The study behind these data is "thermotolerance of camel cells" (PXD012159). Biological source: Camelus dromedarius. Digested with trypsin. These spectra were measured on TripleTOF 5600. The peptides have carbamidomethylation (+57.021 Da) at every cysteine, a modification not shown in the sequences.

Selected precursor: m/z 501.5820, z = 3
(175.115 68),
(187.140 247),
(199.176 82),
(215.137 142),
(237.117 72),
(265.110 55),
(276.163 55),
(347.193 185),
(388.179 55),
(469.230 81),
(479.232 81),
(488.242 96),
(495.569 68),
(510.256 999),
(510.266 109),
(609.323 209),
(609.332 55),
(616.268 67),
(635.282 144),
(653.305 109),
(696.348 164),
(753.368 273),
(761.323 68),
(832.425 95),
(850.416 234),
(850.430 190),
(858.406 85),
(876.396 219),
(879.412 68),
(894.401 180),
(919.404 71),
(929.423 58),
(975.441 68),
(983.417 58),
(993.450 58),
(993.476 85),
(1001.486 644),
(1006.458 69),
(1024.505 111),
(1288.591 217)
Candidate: TLYTSSPGSVYATR 99%
Modifications: none; Matched intensity: 52%; Cleavages seen: 11 of 13; Source protein: Vimentin (Vimentin, A0A5N4C4L0); Protein's organism: Camelus dromedarius; Order taken from the database: T1-L2, Y3-T4
Peak assignments: 753.368 y7, 187.140 a2, 876.396 b9-18, 1288.591 y12, 850.430 y8, 347.193 y3, 894.401 b9, 696.348 y6, 635.282 b6-18, 215.137 b2, 1024.505 y10, 510.266 y4, 653.305 b6, 832.425 y8-18, 993.476 b10, 469.230 y9(2+), 479.232 b4, 237.117 YT-28 internal, 1006.458 y10-18, 495.569 p-18(3+), 175.115 y1, 975.441 b10-18, 265.110 YT internal, 276.163 y2, 609.332 y5